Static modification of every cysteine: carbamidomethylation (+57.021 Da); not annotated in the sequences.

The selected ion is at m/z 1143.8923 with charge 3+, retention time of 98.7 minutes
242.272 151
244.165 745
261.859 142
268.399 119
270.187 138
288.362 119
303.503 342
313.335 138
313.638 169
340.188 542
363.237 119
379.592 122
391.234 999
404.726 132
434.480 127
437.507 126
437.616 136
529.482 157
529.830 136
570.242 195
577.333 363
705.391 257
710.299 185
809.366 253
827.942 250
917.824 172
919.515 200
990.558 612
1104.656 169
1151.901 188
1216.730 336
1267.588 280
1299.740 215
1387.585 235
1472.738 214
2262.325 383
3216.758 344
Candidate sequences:
1) VCEDDNESPIEVPIEDDGTVLLATLQSVFPK (high)
Modified residues: only the fixed ones | Precursor error: +0.2 ppm | Explained intensity: 45% | Source protein: Tar DNA-binding protein, putative (G4LY23) | Precursor neutral mass: 3428.655 Da | Order not shown by the fragments: V1-V20, T24-L25, S27-V28, P30-K31
Annotation: y2 = 244.17, int PIE = 340.19, y3 = 391.23, int PIEDD = 570.24, y5 = 577.33, y6 = 705.39, y8 = 919.52, y9 = 990.56, y11 = 1216.73

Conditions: Organism of origin: Schistosoma mansoni. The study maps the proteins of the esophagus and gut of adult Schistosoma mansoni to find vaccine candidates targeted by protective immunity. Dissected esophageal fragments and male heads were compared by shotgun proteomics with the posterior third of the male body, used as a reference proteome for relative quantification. Sample conditions: material: esophageal fragment; time: adult, 45 days after mouse infection. Protein cleavage by trypsin.